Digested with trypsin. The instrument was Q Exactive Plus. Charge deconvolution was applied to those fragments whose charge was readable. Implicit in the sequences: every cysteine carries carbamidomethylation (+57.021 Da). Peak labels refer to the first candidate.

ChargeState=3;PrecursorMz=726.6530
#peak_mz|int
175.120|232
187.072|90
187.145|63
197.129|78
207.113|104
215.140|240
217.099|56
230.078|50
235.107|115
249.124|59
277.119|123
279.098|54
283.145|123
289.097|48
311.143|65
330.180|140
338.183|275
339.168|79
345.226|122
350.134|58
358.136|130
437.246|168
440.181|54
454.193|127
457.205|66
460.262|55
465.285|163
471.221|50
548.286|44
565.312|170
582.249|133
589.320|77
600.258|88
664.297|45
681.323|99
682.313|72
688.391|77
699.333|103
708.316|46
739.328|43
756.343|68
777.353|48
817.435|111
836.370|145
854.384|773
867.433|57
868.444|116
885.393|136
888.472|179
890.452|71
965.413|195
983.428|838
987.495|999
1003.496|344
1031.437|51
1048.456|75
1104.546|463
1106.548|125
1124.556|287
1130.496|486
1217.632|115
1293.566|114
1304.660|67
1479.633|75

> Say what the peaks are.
{"175.120": "y(1)", "338.183": "y(2)", "437.246": "y(3)", "565.312": "y(4)", "854.384": "y(6)", "983.428": "y(7)", "1130.496": "y(8)", "1293.566": "y(9)", "1479.633": "y(11)", "600.258": "b(5)", "699.333": "b(6)", "756.343": "b(7)", "885.393": "b(8)", "1048.456": "b(9)", "548.286": "y(4)-NH3", "708.316": "y(5)-NH3", "836.370": "y(6)-H2O", "965.413": "y(7)-H2O", "339.168": "b(3)-H2O", "454.193": "b(4)-H2O", "582.249": "b(5)-H2O", "681.323": "b(6)-H2O", "682.313": "b(6)-NH3", "739.328": "b(7)-NH3", "1031.437": "b(9)-NH3", "215.140": "a(2)", "187.072": "internal GE", "230.078": "internal ND", "249.124": "internal FE-CO", "277.119": "internal FE", "289.097": "internal CQ", "350.134": "internal GEY", "358.136": "internal NDQ", "440.181": "internal EYF", "457.205": "internal NDQV", "471.221": "internal INDQ"}

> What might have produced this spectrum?
EINDQVGEYFEECQVYR 0.99

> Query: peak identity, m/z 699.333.
m/z 699.333: b(6), the first 6 residues (EINDQV), charge 1+.

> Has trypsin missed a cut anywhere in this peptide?
The peptide contains none.